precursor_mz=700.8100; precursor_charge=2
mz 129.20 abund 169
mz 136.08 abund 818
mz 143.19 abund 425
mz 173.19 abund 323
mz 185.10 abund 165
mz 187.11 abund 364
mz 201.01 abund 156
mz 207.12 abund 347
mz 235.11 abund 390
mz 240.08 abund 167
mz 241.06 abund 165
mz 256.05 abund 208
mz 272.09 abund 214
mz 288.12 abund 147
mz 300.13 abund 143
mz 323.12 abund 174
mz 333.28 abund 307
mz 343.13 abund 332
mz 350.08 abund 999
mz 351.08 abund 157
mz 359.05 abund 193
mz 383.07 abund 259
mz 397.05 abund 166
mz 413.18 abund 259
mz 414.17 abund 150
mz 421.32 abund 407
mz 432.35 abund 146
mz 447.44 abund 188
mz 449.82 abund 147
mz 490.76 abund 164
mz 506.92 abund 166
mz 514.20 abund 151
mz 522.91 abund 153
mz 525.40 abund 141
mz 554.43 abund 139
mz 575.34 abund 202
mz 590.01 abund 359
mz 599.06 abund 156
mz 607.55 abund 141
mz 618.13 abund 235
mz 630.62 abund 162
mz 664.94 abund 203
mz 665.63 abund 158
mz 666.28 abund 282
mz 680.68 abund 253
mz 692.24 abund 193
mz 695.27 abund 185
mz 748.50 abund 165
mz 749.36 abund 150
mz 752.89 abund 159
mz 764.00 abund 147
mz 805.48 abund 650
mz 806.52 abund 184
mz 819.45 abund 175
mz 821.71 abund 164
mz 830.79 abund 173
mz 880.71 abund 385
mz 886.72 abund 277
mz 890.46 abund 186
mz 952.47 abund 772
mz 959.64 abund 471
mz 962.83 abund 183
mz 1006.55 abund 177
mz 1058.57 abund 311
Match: YADVFGGDENWK 99%
Calculated monoisotopic mass: 1399.6044 Da | Mass error: +0.7 ppm | Explained intensity: 25% | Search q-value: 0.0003 | Residues the ladder does not order: Y1-A2, G7-N10, W11-K12
Peak annotations: {"333.28": "y2 +WK", "748.50": "y6", "805.48": "y7 +G", "952.47": "y8 +F", "235.11": "b2 +YA", "350.08": "b3 +D", "129.20": "y1-18", "207.12": "a2", "351.08": "b3+i", "806.52": "y7+i"}

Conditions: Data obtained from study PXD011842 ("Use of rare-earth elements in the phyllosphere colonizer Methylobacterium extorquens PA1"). Sample source (organism): Methylorubrum extorquens PA1. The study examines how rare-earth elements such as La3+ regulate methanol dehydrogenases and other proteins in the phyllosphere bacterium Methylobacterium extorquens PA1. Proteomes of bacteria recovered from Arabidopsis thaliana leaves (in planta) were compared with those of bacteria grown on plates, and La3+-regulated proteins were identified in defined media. Conditions of this sample: strain: PA1; material: bacterial cells. Protease used: trypsin. Fragment spectra were generated by HCD and measured on Orbitrap Fusion. MS2 resolution: low (0.5 m/z tolerance).